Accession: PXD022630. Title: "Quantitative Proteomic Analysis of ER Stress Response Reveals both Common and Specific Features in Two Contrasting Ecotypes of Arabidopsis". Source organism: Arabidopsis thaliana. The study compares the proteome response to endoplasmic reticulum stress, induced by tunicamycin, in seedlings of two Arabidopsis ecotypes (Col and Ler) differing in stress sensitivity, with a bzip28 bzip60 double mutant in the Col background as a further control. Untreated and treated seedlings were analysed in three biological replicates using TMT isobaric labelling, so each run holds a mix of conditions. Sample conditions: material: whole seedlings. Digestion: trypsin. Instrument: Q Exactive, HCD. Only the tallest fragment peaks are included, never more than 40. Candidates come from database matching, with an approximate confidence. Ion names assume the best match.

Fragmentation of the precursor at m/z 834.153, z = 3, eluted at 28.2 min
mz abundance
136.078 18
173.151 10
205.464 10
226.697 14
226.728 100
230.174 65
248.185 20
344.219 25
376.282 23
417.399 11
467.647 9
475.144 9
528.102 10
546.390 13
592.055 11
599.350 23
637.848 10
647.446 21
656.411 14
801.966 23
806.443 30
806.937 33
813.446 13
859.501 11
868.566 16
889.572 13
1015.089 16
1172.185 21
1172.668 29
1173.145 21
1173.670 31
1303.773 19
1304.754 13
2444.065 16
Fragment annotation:
imm(Y) 136.078
whole tag 230.174
b1 344.219
y1 376.282
y3 546.390
b6^2 599.350
y4 647.446
b10^2 806.443
b10^2+i 806.937
y6 889.572
y10 1303.773
Best hit: [TMT6plex]-NEFGYK[TMT6plex]PTTDLETGLK[TMT6plex]
Confidence in the match: 90%
Modified residues: a TMT 6/10/11-plex tag on the N-terminus, a TMT 6/10/11-plex tag on K6 and a TMT 6/10/11-plex tag on K16; Chemical formula: C105[13C]12H185N22[15N]3O34; Monoisotopic mass: 2499.3829 Da; Measured neutral mass: 2499.437 Da; Order not shown by the fragments: E2-K6, P7-D10, L11-E12, G14-L15